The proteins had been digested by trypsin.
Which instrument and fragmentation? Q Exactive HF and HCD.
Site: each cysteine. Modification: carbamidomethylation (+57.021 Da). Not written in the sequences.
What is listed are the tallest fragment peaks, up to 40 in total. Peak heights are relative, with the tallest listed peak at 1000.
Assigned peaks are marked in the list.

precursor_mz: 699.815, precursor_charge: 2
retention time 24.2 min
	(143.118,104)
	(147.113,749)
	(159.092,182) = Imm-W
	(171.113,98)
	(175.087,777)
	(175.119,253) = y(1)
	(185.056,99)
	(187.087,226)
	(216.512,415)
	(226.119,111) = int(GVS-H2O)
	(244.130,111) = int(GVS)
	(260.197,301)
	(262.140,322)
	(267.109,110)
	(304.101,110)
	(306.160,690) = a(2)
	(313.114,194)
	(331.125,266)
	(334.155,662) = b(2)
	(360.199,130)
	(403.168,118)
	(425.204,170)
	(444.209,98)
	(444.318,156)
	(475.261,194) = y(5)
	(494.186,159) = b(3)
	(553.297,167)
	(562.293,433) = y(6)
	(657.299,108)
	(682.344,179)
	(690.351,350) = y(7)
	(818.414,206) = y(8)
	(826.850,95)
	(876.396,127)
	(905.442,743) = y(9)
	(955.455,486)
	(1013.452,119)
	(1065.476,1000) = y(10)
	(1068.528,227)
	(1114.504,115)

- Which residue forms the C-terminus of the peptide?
  Arginine, written R.

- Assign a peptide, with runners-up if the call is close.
  FWCSQQSGGVSR (0.99)
Likely also present: DSQICELKYDK [z=2] - y(1) at 147.113 | y(2) at 262.140 | b(3) at 331.125 | y(3) at 425.204 | b(4) at 444.209 | y(4) at 553.297 | y(7) at 955.455